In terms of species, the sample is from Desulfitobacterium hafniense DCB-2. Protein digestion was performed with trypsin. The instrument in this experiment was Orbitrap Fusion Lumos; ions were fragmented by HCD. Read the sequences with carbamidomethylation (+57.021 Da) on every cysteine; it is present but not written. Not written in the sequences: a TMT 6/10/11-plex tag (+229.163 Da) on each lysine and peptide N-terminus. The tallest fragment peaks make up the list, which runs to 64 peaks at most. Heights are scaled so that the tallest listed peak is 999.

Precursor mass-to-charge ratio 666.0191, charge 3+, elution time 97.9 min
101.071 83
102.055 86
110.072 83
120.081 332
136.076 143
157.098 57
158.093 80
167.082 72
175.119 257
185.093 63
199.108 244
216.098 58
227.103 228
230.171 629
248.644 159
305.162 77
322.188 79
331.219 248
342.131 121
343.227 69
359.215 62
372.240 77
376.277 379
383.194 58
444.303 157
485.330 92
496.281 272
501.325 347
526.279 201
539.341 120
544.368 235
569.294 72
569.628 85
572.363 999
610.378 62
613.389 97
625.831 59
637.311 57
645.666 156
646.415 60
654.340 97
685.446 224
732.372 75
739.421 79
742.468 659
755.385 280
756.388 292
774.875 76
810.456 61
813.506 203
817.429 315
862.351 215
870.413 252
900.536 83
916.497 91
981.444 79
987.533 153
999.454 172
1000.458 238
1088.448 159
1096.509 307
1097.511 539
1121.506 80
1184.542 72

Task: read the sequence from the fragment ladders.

At charge 3+, a precursor m/z of 666.0191 gives a neutral mass of 1995.035 Da.

Starting from water plus a proton (19.018), the y series reads from the C-terminus:
y1 175.119: +156.101 = R
y2 322.188: +147.069 = F
y4 526.279: +204.091 = a gap, perhaps F + G
y5 654.340: +128.061 = Q
y6 755.385: +101.045 = T
y7 870.413: +115.028 = D
y8 999.454: +129.041 = E
y9 1096.509: +97.055 = P
Remaining mass between the last y ion and MH+: 899.53 = unidentified residues

b series read N-terminus first; origin at a proton (1.007):
b1 331.219: +330.212 = T with the terminal +229.16
b2 444.303: +113.084 = L/I
b3 501.325: +57.022 = G
b4 572.363: +71.038 = A
b5 685.446: +113.083 = L/I
b6 742.468: +57.022 = G
b7 813.506: +71.038 = A
b8 900.536: +87.030 = S

So far the sequence reads TLGALGASPEDTQ(204.091 Da)FR, with masses in place of the unread parts. Each L may be isoleucine.

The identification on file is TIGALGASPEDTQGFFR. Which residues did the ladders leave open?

204.091: GF, 204.090 by calculation
The peptide's calculated mass is 1995.026 Da.

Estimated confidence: 0.99
Marked peaks: 101.071 Imm-Q, 102.055 Imm-E, 120.081 Imm-F, 157.098 internal SP-CO, 158.093 y1-NH3+, 167.082 internal SP-H2O, 175.119 y1+, 185.093 internal SP, 199.108 internal PE-CO, 216.098 internal GAS, 227.103 internal PE, 230.171 tag ion, 305.162 y2-NH3+, 322.188 y2+, 331.219 b1+, 342.131 internal PED, 444.303 b2+, 501.325 b3+, 526.279 y4+, 544.368 a4+, 572.363 b4+, 637.311 y5-NH3+, 654.340 y5+, 685.446 b5+, 742.468 b6+, 755.385 y6+, 813.506 b7+, 870.413 y7+, 900.536 b8+, 981.444 y8-H2O+, 999.454 y8+, 1096.509 y9+